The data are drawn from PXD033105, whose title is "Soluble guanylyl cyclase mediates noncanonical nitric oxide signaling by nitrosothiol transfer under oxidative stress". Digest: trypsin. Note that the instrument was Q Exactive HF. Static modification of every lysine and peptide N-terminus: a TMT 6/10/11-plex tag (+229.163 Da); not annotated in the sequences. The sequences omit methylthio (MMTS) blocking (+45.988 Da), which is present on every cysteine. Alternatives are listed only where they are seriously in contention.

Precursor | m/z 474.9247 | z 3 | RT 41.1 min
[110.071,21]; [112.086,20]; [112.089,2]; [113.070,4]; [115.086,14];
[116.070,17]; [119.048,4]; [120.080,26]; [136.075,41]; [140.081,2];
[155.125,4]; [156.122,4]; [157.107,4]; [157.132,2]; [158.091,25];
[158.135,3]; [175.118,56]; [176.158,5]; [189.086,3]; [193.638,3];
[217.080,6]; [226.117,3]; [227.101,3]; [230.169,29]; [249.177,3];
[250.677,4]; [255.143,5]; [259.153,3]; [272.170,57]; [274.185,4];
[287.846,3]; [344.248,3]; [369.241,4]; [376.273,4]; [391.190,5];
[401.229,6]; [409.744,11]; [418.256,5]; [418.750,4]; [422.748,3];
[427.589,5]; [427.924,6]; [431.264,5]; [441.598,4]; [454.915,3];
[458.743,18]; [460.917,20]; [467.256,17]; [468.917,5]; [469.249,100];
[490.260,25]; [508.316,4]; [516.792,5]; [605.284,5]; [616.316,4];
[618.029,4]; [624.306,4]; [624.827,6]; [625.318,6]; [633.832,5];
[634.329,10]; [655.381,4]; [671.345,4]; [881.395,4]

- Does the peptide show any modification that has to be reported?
  No reportable modification.

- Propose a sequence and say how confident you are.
  RRFEDVSER
Conf.: 99%

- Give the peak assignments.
  112.086 (immonium R-NH3) | 120.080 (immonium F) | 157.107 (y1-H2O) | 158.091 (y1-NH3) | 175.118 (y1) | 189.086 (int SE-CO) | 193.638 (b1^2) | 217.080 (int SE) | 230.169 (cleaved tag) | 391.190 (y3) | 401.229 (b4-NH3^2) | 409.744 (b4^2) | 458.743 (b5-NH3^2) | 467.256 (b5^2) | 468.917 (parent-H2O^3) | 469.249 (parent-NH3^3) | 490.260 (y4) | 516.792 (b6^2) | 605.284 (y5) | 616.316 (b8-NH3^2) | 624.827 (b8^2) | 881.395 (y7)

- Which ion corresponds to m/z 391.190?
  You are looking at y3 at m/z 391.190, which corresponds to the last 3 residues (SER), charge 1+.